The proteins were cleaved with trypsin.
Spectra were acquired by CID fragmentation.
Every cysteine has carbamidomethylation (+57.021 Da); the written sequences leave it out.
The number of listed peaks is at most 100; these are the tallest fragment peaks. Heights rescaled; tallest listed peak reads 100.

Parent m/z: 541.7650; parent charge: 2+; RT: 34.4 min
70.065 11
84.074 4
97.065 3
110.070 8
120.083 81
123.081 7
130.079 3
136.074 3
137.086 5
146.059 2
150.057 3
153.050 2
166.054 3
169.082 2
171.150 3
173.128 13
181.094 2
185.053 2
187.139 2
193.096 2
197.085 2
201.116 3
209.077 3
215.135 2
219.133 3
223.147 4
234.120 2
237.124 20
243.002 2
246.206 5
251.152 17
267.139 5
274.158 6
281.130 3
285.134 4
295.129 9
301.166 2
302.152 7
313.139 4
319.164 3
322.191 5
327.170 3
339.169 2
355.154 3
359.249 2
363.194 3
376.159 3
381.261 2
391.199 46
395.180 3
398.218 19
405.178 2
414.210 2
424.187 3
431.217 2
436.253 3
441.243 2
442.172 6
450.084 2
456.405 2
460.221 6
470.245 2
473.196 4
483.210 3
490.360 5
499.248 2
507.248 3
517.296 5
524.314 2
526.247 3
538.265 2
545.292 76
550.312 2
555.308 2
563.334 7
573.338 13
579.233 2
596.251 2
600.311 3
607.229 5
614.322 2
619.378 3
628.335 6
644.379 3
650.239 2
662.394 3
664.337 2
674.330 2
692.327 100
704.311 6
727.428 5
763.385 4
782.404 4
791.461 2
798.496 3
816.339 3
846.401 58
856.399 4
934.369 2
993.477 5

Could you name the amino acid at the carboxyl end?
A (alanine).

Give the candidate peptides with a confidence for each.
LHFFM[+15.9949]PGFA
How sure: 95%
Also possible: n/a

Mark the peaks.
70.065: imm P, 110.070: imm H, 120.083: imm F, 237.124: y2, 251.152: b2, 285.134: internal HF, 302.152: internal PGF, 391.199: y4, 398.218: b3, 517.296: a4, 545.292: b4, 692.327: b5, 782.404: b7-CH4SO, 846.401: b7, 993.477: b8

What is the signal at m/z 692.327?
The peak at m/z 692.327 is b5: the first 5 residues (LHFFM), charge 1+.

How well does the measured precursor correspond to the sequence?
Computed m/z 541.7600, giving +9.2 ppm error.

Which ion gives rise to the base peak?
m/z 692.327 = b5; the first 5 residues (LHFFM), charge 1+.